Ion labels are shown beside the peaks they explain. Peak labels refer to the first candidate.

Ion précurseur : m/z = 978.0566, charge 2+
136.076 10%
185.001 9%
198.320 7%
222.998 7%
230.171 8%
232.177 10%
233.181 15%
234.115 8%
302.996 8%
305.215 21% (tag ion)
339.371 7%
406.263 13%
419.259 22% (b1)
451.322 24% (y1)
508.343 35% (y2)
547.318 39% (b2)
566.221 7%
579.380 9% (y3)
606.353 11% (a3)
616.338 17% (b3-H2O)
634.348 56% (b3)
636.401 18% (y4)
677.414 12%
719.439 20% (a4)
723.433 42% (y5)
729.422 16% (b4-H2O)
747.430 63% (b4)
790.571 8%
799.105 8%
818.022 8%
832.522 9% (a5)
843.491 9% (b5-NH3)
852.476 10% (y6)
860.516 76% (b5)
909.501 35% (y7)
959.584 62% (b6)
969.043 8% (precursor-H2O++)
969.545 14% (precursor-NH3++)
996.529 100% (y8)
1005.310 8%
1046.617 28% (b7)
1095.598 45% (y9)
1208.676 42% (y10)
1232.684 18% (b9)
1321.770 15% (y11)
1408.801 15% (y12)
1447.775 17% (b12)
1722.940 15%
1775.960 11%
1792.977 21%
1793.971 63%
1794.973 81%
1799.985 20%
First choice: [TMTpro]-NQSIIVSGESGAGK[TMTpro] (high)
Chemical formula: C71[13C]14H145N19[15N]4O28
Mass error: +0.3 ppm
Explained intensity: 71%
Bonds covered: 13 of 13
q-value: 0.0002

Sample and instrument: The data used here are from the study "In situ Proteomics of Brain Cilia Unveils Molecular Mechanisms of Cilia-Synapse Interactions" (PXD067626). The sample derives from Mus musculus. Conditions of this sample: extract: streptavidin-enriched biotinylated proteins; fraction: fraction 6. The enzyme used for digestion was trypsin. The data were collected using HCD fragmentation.